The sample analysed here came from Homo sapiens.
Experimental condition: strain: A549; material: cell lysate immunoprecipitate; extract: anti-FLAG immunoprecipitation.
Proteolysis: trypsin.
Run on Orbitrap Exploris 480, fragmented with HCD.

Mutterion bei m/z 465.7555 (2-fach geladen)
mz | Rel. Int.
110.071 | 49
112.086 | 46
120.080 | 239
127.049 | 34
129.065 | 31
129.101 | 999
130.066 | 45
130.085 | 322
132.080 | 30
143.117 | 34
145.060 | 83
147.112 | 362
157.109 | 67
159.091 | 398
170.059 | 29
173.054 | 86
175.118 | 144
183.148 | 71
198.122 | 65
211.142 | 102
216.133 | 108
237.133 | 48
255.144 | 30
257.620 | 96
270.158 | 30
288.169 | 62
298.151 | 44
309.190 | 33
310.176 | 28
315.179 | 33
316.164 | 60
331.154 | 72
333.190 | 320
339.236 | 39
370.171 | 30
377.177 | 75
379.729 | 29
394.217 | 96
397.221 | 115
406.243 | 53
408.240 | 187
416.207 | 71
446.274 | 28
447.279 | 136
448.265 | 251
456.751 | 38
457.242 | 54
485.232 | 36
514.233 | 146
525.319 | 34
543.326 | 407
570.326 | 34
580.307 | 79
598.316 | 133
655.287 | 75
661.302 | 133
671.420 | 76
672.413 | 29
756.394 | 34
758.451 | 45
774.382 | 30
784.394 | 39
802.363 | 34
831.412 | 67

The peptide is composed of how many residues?
8 residues.

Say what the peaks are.
  147.112 y1 +K
  333.190 y2 +W
  446.274 y3 +I
  543.326 y4 +P
  671.420 y5 +K
  758.451 y6 +S
  379.729 y6^2
  408.240 y7^2 +G
  173.054 b2 +DG
  485.232 b5 +SKP
  598.316 b6 +I
  784.394 b7 +W
  129.101 y1-H2O
  130.085 y1-NH3
  315.179 y2-H2O
  316.164 y2-NH3
  525.319 y4-H2O
  370.171 b4-H2O
  580.307 b6-H2O
  145.060 a2
  756.394 a7
  456.751 p-H2O^2
  457.242 p-NH3^2
  183.148 PI-CO internal
  198.122 SK-H2O internal
  211.142 PI internal
  216.133 SK internal
  339.236 KPI internal
  397.221 PIW internal
  159.091 imm(W)

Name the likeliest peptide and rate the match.
DGSKPIWK (0.90)

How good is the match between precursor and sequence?
The calculated m/z equals 465.7558; accordingly, the error equals -0.7 ppm.

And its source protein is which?
FMR1-interacting protein NUFIP2 (NUFIP2, Q7Z417), residues 274 to 281.

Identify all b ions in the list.
b2, b5, b6 and b7.